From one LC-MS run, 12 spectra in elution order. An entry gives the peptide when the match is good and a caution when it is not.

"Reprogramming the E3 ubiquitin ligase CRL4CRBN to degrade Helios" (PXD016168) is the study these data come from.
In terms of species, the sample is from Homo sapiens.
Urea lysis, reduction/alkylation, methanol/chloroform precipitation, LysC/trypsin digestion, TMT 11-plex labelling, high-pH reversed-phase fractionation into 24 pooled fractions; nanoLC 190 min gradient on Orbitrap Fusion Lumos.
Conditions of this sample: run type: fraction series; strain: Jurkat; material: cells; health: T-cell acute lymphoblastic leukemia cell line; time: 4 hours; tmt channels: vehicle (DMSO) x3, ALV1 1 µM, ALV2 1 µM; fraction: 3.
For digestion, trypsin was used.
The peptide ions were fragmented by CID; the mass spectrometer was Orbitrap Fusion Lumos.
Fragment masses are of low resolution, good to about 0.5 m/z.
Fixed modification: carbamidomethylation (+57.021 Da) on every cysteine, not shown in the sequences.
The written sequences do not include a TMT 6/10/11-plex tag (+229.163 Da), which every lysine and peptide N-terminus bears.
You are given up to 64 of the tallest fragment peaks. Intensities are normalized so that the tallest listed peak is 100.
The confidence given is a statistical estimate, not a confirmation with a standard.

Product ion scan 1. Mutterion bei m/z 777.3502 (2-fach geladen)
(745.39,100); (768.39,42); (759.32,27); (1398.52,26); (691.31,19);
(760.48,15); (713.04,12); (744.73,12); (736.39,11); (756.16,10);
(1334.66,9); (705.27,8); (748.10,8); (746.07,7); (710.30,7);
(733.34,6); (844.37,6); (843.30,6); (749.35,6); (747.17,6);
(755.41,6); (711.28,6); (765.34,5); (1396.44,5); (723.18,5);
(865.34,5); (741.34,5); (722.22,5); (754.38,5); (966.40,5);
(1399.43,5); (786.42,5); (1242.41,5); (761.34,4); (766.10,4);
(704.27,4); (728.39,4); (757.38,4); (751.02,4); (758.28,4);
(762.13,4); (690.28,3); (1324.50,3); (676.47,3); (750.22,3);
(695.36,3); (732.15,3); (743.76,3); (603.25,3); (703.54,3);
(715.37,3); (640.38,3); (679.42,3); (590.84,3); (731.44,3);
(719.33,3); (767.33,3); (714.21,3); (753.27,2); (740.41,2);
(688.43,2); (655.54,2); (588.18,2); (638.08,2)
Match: CSYQPTM(ox)EGVH
Reliability: weak
Fragment assignments: [(588.18, "y_5"), (640.38, "b_3"), (740.41, "a_4"), (786.42, "y_7"), (865.34, "b_5"), (966.40, "b_6"), (1242.41, "b_8"), (1398.52, "b_10"), (1399.43, "b_10 M+1")]

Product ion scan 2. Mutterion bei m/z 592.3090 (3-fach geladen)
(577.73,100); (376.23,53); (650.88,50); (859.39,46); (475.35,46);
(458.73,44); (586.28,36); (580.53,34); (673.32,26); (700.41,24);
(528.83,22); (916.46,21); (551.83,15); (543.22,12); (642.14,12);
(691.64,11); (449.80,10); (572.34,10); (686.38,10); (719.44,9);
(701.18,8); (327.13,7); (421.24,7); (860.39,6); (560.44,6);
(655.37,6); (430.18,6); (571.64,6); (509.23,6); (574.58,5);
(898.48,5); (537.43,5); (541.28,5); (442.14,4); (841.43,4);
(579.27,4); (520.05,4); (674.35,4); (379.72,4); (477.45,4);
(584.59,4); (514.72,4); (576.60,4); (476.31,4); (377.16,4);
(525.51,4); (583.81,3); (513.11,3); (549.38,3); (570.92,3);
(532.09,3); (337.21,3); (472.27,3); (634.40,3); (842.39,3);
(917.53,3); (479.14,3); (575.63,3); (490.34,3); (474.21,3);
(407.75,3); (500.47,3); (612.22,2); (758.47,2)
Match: NQNSWGTGED(-h2o)VK
Reliability: weak
Other candidates: NQNSWGT(-h2o)GEDVK - very weak
The peaks do not settle the modification site.
Fragment assignments, taking the likeliest candidate: [(376.23, "y_1"), (377.16, "y_1 M+1"), (449.80, "b_6-H2O^2+ or y_7-H2O^2+"), (458.73, "y_7^2+ or b_6^2+"), (472.27, "b_2"), (475.35, "y_2"), (476.31, "y_2 M+1"), (528.83, "b_8-H2O^2+"), (543.22, "y_8-NH3^2+ or y_8-H2O^2+"), (551.83, "y_8^2+"), (572.34, "y_3"), (650.88, "b_10^2+"), (673.32, "b_4"), (674.35, "b_4 M+1"), (700.41, "b_11^2+"), (758.47, "y_5"), (859.39, "b_5 or y_6"), (916.46, "y_7 or b_6")]

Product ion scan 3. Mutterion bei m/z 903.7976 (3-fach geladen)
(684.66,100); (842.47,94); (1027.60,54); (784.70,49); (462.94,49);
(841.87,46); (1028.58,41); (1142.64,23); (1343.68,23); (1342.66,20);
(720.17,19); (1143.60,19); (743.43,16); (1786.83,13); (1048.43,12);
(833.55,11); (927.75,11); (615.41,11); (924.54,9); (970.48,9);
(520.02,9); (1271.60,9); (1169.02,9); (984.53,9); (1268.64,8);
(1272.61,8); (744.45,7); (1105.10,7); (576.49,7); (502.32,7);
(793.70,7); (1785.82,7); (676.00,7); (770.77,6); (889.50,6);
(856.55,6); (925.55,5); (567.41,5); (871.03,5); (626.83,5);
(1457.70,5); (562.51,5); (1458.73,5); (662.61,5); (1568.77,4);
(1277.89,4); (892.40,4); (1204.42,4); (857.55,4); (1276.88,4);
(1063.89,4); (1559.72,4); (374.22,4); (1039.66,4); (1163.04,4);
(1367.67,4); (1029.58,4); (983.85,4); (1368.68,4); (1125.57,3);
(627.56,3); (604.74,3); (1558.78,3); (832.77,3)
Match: RPTPQDNLTDAEN(deam)GNIQLQAQR
Reliability: very strong
Elemental formula: C109[13C]4H186N35[15N]O41
Order not shown by the fragments: P2-D6
Fragment assignments: [(374.22, "y_3"), (462.94, "b_6^2+"), (502.32, "y_4"), (520.02, "b_7^2+"), (567.41, "b_3-NH3"), (576.49, "b_8^2+"), (615.41, "y_5"), (626.83, "b_9^2+"), (684.66, "b_10^2+"), (720.17, "b_11^2+"), (743.43, "y_6"), (744.45, "y_6 M+1"), (784.70, "b_12^2+"), (841.87, "b_13^2+"), (856.55, "y_7"), (857.55, "y_7 M+1"), (924.54, "b_6"), (925.55, "b_6 M+1"), (927.75, "b_15^2+"), (970.48, "y_8"), (1027.60, "y_9"), (1028.58, "y_9 M+1"), (1048.43, "b_17^2+"), (1125.57, "y_10-NH3"), (1142.64, "y_10"), (1143.60, "y_10 M+1"), (1163.04, "y_21^2+"), (1169.02, "b_19^2+"), (1204.42, "b_20^2+"), (1268.64, "b_21^2+"), (1271.60, "y_11"), (1272.61, "y_11 M+1"), (1342.66, "y_12"), (1367.67, "b_10"), (1368.68, "b_10 M+1"), (1457.70, "y_13"), (1458.73, "y_13 M+1"), (1558.78, "y_14"), (1559.72, "y_14 M+1"), (1785.82, "y_16")]

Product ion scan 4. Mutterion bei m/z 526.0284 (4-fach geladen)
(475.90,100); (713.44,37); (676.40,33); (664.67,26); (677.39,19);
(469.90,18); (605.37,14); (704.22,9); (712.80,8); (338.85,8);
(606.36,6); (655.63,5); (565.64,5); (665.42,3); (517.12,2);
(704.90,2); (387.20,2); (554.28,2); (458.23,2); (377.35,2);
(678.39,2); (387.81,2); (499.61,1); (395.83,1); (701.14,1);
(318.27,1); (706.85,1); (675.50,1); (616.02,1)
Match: LDFAPPTPPHYPPHER at M+1
Reliability: very strong
Elemental formula: C96[13C]4H143N24[15N]O25
Order not shown by the fragments: L1-F3, P6-T7, P9-R16
Fragment assignments: [(338.85, "b_4^2+ or y_8-H2O^3+"), (475.90, "y_12^3+"), (517.12, "y_8^2+"), (565.64, "y_9^2+"), (605.37, "b_3"), (606.36, "b_3 M+1"), (664.67, "y_11^2+"), (676.40, "b_4"), (677.39, "b_4 M+1"), (704.22, "y_12-H2O^2+ or y_12-NH3^2+"), (712.80, "y_12^2+")]

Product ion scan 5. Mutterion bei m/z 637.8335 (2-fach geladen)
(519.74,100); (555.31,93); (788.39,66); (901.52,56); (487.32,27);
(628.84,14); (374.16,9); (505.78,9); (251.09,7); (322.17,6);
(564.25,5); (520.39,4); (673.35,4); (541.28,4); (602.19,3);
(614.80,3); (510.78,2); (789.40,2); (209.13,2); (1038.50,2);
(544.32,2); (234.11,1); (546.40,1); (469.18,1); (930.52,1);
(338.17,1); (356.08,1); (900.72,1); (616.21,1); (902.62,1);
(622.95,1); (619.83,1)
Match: NSIEDIHAF
Reliability: very strong
Elemental formula: C54[13C]4H88N13[15N]O18
Order not shown by the fragments: N1-I3
Fragment assignments: [(374.16, "y_3"), (487.32, "y_4"), (510.78, "b_7-H2O^2+"), (519.74, "b_7^2+"), (544.32, "b_3"), (555.31, "b_8^2+"), (602.19, "y_5"), (628.84, "prec-H2O^2+"), (673.35, "b_4"), (788.39, "b_5"), (789.40, "b_5 M+1"), (901.52, "b_6"), (902.62, "b_6 M+1"), (1038.50, "b_7")]

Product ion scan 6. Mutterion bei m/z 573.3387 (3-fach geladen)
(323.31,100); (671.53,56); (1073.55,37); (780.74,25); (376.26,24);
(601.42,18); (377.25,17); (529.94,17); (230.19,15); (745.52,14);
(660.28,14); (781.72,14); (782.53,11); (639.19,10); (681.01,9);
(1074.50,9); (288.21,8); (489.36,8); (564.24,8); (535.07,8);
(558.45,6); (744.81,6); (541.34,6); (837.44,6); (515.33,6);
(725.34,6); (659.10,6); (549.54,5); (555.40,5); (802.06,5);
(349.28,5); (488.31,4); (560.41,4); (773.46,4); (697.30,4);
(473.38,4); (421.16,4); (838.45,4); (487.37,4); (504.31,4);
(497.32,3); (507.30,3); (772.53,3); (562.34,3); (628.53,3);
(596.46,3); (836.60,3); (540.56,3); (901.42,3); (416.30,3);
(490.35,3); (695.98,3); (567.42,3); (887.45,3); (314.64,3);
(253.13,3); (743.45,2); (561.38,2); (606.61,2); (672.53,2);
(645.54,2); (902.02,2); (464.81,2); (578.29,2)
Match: FPGQ(deam)LNADLRK
Reliability: strong
Elemental formula: C72[13C]8H130N18[15N]2O21
Order not shown by the fragments: P2-Q4, A7-D8, L9-R10
Fragment assignments: [(323.31, "y_3^2+"), (349.28, "a_1"), (376.26, "y_1"), (416.30, "y_5^2+"), (473.38, "y_6^2+"), (529.94, "y_7^2+"), (645.54, "y_3"), (660.28, "b_4"), (671.53, "y_10^2+"), (773.46, "b_5"), (887.45, "b_6"), (1073.55, "b_8"), (1074.50, "b_8 M+1")]

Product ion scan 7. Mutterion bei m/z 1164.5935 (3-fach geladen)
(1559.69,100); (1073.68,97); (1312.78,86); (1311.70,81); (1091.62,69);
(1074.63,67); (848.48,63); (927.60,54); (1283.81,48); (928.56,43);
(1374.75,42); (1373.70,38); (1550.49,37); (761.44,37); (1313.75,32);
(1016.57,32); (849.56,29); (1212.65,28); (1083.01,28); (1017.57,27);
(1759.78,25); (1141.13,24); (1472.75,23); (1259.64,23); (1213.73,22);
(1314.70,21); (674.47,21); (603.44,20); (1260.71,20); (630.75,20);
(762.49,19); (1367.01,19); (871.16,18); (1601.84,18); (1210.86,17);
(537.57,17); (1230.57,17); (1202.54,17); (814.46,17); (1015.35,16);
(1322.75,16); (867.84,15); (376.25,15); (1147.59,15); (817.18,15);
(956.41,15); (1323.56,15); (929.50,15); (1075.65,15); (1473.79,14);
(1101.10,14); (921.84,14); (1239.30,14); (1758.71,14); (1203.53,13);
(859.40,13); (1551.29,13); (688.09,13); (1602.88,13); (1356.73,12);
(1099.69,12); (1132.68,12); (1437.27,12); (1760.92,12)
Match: QLSQQLN(deam)GLVCESATCVNGEGPASSANLK
Reliability: moderate
Other candidates: QLSQQLNGLVCESATCVN(deam)GEGPASSANLK - very weak
The peaks do not settle the modification site.
Fragment assignments, taking the likeliest candidate: [(376.25, "y_1"), (537.57, "y_9^2+"), (603.44, "y_3"), (674.47, "y_4"), (761.44, "y_5"), (762.49, "y_5 M+1"), (814.46, "b_5"), (817.18, "y_14^2+"), (848.48, "y_6"), (849.56, "y_6 M+1"), (867.84, "y_15^2+"), (871.16, "b_14-H2O^2+"), (927.60, "b_6"), (1016.57, "y_8"), (1073.68, "y_9"), (1074.63, "y_9 M+1"), (1099.69, "b_8"), (1202.54, "y_10"), (1203.53, "y_10 M+1"), (1212.65, "b_9"), (1213.73, "b_9 M+1"), (1259.64, "y_11"), (1260.71, "y_11 M+1"), (1311.70, "b_10"), (1322.75, "b_23^2+"), (1373.70, "y_12"), (1472.75, "y_13"), (1473.79, "y_13 M+1")]

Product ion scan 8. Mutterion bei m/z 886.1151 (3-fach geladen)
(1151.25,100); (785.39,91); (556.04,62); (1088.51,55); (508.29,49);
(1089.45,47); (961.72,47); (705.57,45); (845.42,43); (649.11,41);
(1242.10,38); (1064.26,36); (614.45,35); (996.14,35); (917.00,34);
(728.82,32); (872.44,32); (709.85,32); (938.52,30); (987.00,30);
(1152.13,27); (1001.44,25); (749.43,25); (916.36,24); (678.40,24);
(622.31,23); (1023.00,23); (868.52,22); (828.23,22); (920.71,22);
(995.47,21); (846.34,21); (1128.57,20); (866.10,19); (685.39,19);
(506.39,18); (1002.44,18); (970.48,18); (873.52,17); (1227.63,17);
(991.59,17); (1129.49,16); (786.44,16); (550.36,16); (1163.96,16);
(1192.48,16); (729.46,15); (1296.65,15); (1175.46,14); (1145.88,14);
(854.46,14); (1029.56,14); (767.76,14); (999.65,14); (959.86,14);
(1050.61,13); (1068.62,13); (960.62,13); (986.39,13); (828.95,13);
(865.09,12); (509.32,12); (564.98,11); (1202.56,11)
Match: TPEQCPSVVS(fo)LLSESYNPHVR
Reliability: moderate
Other candidates: TPEQCPSVVSLLS(fo)ESYNPHVR - very weak
The peaks do not settle the modification site.
Fragment assignments, taking the likeliest candidate: [(508.29, "y_4"), (509.32, "y_4 M+1"), (622.31, "y_5"), (685.39, "b_4"), (728.82, "b_11^2+"), (785.39, "y_6"), (786.44, "y_6 M+1"), (845.42, "b_5"), (846.34, "b_5 M+1"), (854.46, "y_7-H2O"), (872.44, "y_7"), (873.52, "y_7 M+1"), (986.39, "y_17^2+"), (1001.44, "y_8"), (1002.44, "y_8 M+1"), (1029.56, "b_7"), (1050.61, "y_18^2+"), (1088.51, "y_9"), (1089.45, "y_9 M+1"), (1128.57, "b_8"), (1129.49, "b_8 M+1"), (1227.63, "b_9"), (1242.10, "b_20^2+")]

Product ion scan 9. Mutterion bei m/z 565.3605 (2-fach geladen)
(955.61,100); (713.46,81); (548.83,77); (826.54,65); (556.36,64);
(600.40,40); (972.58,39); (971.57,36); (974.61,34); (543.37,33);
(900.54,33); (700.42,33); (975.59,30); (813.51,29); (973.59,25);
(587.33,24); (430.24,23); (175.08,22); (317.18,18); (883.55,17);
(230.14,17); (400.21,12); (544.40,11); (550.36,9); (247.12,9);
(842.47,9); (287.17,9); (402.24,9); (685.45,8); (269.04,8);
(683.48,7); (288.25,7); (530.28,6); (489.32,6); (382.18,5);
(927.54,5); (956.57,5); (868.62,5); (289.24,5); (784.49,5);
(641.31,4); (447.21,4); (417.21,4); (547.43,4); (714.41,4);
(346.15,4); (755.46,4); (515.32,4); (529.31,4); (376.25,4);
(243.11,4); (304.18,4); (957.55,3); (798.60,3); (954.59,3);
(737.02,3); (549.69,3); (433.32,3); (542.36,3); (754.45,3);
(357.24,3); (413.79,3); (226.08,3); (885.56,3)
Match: SILGLLER
Reliability: very strong
Elemental formula: C48[13C]4H93N12[15N]O14
Order not shown by the fragments: none
Fragment assignments: [(175.08, "y_1"), (287.17, "y_2-NH3"), (304.18, "y_2"), (317.18, "b_1"), (400.21, "y_3-NH3"), (402.24, "a_2"), (417.21, "y_3"), (430.24, "b_2"), (515.32, "a_3"), (530.28, "y_4"), (543.37, "b_3"), (544.40, "b_3 M+1"), (556.36, "prec-H2O^2+"), (587.33, "y_5"), (600.40, "b_4"), (683.48, "y_6-NH3"), (685.45, "a_5"), (700.42, "y_6"), (713.46, "b_5"), (714.41, "b_5 M+1"), (813.51, "y_7"), (826.54, "b_6"), (955.61, "b_7"), (956.57, "b_7 M+1")]

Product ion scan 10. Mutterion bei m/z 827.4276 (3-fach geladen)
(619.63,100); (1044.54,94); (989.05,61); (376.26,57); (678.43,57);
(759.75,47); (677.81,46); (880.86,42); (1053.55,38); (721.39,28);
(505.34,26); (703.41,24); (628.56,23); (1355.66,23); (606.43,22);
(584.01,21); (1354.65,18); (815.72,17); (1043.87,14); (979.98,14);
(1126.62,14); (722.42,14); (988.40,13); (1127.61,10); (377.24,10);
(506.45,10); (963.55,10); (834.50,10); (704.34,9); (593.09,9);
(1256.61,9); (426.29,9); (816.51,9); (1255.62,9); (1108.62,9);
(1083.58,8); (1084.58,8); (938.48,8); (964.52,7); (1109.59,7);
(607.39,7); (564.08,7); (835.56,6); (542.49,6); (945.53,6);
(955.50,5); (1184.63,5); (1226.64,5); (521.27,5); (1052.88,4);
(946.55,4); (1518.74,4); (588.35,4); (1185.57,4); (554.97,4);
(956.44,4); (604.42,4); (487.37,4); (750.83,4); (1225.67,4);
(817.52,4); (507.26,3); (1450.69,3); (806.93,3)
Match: PVGPEDMGATAVYELDTEK
Reliability: very strong
Elemental formula: C103[13C]8H176N22[15N]2O37S
Order not shown by the fragments: P1-V2, G3-M7, G8-A9
Fragment assignments: [(376.26, "y_1"), (377.24, "y_1 M+1"), (426.29, "b_2"), (487.37, "y_2-H2O"), (505.34, "y_2"), (506.45, "y_2 M+1"), (542.49, "b_9^2+"), (584.01, "b_10-H2O^2+"), (588.35, "y_3-H2O"), (593.09, "b_10^2+"), (606.43, "y_3"), (607.39, "y_3 M+1"), (619.63, "b_11-H2O^2+"), (628.56, "b_11^2+"), (677.81, "b_12^2+"), (703.41, "y_4-H2O"), (721.39, "y_4"), (722.42, "y_4 M+1"), (759.75, "b_13^2+"), (834.50, "y_5"), (835.56, "y_5 M+1"), (880.86, "b_15^2+"), (945.53, "y_6-H2O"), (955.50, "b_7"), (956.44, "b_7 M+1"), (963.55, "y_6"), (964.52, "y_6 M+1"), (988.40, "b_17^2+"), (1083.58, "b_9"), (1108.62, "y_7-H2O"), (1126.62, "y_7"), (1127.61, "y_7 M+1"), (1184.63, "b_10"), (1185.57, "b_10 M+1"), (1225.67, "y_8"), (1255.62, "b_11"), (1354.65, "b_12")]

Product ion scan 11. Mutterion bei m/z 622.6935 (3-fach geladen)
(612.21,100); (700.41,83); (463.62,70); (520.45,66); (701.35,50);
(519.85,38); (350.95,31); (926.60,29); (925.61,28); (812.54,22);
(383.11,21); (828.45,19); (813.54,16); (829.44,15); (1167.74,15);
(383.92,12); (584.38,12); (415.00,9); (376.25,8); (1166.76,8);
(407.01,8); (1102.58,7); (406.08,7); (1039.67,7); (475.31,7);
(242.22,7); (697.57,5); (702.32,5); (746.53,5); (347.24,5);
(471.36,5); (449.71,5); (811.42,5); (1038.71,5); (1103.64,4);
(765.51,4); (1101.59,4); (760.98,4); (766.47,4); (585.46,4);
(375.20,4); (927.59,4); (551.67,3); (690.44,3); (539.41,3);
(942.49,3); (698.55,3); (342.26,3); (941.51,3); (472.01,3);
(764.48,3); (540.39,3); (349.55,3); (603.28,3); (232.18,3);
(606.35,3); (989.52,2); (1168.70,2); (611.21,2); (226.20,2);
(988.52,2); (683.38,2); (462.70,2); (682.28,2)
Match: QLLLDILQPQQN(deam)GR
Reliability: strong
Other candidates: QLLLDILQPQQ(deam)NGR - very weak
The peaks do not settle the modification site.
Elemental formula: C79[13C]4H141N22[15N]O25
Order not shown by the fragments: Q1-L3, G13-R14
Fragment assignments, taking the likeliest candidate: [(232.18, "y_2"), (347.24, "y_3"), (350.95, "y_6^2+"), (415.00, "y_7^2+"), (463.62, "b_6^2+"), (475.31, "y_4"), (519.85, "b_7^2+"), (584.38, "b_3"), (603.28, "y_5"), (683.38, "y_6-NH3"), (697.57, "b_4"), (700.41, "y_6"), (701.35, "y_6 M+1"), (811.42, "y_7-NH3"), (812.54, "b_5"), (828.45, "y_7"), (925.61, "b_6"), (941.51, "y_8"), (1038.71, "b_7"), (1166.76, "b_8")]

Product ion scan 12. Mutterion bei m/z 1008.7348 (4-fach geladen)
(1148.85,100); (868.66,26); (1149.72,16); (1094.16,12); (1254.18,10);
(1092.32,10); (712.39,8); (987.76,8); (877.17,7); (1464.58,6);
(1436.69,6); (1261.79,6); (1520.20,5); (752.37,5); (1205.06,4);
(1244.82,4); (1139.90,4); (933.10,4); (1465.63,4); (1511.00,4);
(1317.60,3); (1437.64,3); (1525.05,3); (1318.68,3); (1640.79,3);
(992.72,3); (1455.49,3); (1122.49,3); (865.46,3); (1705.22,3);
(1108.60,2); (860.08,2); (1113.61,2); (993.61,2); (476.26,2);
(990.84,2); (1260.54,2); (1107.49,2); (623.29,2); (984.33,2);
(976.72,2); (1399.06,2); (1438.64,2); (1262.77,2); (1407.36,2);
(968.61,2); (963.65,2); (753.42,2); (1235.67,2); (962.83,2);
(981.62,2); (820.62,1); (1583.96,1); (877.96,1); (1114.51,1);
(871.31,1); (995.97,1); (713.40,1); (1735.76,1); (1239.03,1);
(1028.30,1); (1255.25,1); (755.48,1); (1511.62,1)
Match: DNPGVPGNAGPPSHIIGDEEIPENCLEQLEM(ox)GFPR at M+1
Reliability: strong
Elemental formula: C170[13C]4H269N46[15N]O59S2
Order not shown by the fragments: D1-V5, P6-G10, P11-I16, G17-E20, P22-E23, N24-L26, E27-Q28, E30-M31, G32-R35
Fragment assignments: [(476.26, "y_4"), (712.39, "b_5"), (713.40, "b_5 M+1"), (752.37, "y_6"), (753.42, "y_6 M+1"), (865.46, "y_7"), (868.66, "y_14^2+"), (877.17, "b_16^2+"), (1092.32, "b_20^2+"), (1108.60, "b_10"), (1122.49, "y_9"), (1148.85, "b_21^2+"), (1261.79, "b_23^2+"), (1455.49, "b_26^2+")]